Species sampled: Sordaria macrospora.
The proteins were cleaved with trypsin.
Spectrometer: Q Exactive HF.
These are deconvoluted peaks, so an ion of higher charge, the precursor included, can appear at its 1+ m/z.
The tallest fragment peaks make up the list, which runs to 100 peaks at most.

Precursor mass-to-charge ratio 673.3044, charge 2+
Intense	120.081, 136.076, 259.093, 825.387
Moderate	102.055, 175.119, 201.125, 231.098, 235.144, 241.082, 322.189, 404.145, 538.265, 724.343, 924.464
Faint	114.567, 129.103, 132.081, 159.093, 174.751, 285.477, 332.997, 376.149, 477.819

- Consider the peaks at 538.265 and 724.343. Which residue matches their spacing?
  Difference 186.078, in line with tryptophan (W) (residue mass 186.079).

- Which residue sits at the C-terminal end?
  R, arginine.

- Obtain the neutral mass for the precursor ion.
  1344.594 Da, obtained as 2 × (m/z − 1.00728).

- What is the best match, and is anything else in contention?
  * EEYVTWSEFR [very strong, 99%]

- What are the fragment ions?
  102.055 a1
120.081 immonium F
136.076 immonium Y
159.093 immonium W
175.119 y1
201.125 internal VT
231.098 a2
241.082 b2-H2O
259.093 b2
322.189 y2
404.145 b3-H2O
538.265 y4
724.343 y5
825.387 y6
924.464 y7

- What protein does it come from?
  SPT3 protein (SMACR_01829, A0A8S9A0L7), residues 189 to 198.

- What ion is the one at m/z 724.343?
  Peak at m/z 724.343, assigned y5: the last 5 residues (WSEFR), charge 1+.

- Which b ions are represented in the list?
  b2.